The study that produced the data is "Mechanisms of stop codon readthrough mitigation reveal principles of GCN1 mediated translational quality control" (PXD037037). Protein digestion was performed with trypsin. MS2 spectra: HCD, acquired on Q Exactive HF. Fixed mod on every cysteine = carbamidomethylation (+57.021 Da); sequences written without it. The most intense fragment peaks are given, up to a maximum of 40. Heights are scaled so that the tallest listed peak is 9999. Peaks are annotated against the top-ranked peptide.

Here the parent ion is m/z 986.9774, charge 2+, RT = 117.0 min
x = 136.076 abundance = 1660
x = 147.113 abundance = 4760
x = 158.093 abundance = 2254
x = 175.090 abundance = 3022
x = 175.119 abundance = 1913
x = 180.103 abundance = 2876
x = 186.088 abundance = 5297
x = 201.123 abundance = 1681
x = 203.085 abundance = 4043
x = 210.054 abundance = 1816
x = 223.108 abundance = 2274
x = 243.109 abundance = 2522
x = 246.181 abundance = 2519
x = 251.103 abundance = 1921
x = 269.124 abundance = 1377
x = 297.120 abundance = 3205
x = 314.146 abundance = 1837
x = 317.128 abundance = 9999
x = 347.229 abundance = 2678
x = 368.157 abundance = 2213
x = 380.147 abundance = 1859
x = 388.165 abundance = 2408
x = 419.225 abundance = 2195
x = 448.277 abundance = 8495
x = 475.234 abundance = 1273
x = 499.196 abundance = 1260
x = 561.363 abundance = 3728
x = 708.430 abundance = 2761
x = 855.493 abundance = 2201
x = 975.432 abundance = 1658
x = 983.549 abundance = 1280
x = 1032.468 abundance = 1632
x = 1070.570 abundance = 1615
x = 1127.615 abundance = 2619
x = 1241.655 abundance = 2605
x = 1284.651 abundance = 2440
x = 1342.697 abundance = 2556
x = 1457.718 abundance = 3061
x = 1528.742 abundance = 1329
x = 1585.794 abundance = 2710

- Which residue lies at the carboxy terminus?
  That is lysine (K).

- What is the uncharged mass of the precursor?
  The calculation (m/z − 1.00728) × 2 returns 1971.940 Da.

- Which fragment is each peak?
  147.113 is y1 +K, 246.181 is y2 +V, 347.229 is y3 +T, 448.277 is y4 +T, 561.363 is y5 +I, 708.430 is y6 +F, 855.493 is y7 +F, 983.549 is y8 +Q, 1127.615 is y10 +GS, 1241.655 is y11 +N, 1342.697 is y12 +T, 1457.718 is y13 +D, 1585.794 is y15 +GA, 203.085 is b2 +MA, 317.128 is b3 +N, 388.165 is b4 +A, 499.196 is b6-NH3, 175.090 is a2, 158.093 is internal-AN-CO, 186.088 is internal-AN, 201.123 is internal-TV, 243.109 is internal-NAG, 314.146 is internal-ANAG

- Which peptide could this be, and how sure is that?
  #1 MANAGADTNGSQFFITTVK, very high, 99%